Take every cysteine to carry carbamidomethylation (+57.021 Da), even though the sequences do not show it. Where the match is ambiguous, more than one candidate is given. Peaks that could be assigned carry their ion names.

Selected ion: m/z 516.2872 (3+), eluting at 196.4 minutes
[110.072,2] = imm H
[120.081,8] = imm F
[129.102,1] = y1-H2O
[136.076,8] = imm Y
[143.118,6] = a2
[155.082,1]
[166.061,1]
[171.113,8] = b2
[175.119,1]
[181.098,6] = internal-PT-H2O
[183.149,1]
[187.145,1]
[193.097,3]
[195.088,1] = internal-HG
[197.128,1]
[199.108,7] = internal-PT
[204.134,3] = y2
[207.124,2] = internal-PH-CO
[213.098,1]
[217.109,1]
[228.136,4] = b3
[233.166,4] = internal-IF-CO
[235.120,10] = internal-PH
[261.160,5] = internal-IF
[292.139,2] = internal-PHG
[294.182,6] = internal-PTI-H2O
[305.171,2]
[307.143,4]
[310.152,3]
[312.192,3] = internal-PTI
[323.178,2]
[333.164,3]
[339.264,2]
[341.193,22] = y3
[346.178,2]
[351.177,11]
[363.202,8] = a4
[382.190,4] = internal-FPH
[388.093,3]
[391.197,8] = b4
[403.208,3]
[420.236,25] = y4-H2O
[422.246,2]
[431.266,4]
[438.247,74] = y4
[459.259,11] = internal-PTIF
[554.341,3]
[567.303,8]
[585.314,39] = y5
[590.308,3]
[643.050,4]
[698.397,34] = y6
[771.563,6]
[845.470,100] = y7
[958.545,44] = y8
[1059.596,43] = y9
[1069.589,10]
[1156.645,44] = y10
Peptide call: VAGYPTIFLFPHGK, probability 99%
Modified residues: none
Formula: C77H111N17O17
Calculated mass: 1545.8344 Da
Error: +3.5 ppm
Bond coverage: 11 of 13
Protein match: protein disulfide-isomerase (BN1205_064730, B9PM19)
Residues: 554-567
Observed mass: 1545.840 Da
Order taken from the database: V1-A2, G13-K14

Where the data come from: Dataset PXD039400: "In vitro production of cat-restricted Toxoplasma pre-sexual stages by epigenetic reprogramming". Organisms in this study: Homo sapiens and Toxoplasma gondii RH. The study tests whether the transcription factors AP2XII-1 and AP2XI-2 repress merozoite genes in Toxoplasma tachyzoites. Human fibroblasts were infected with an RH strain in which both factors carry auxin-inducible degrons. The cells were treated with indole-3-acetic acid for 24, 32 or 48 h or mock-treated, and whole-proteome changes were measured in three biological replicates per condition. Sample conditions: strain: RH AP2XII-1 mAID / AP2XI-2 mAID; material: infected human foreskin fibroblast cells; genotype: AP2XII-1 and AP2XI-2 conditional double knockdown (auxin-inducible degron); treatment: indole-3-acetic acid (AP2 depletion); time: 48 h; medium: DMEM with 10% fetal bovine serum. The protease used was trypsin. Analysis was carried out on Q Exactive HF.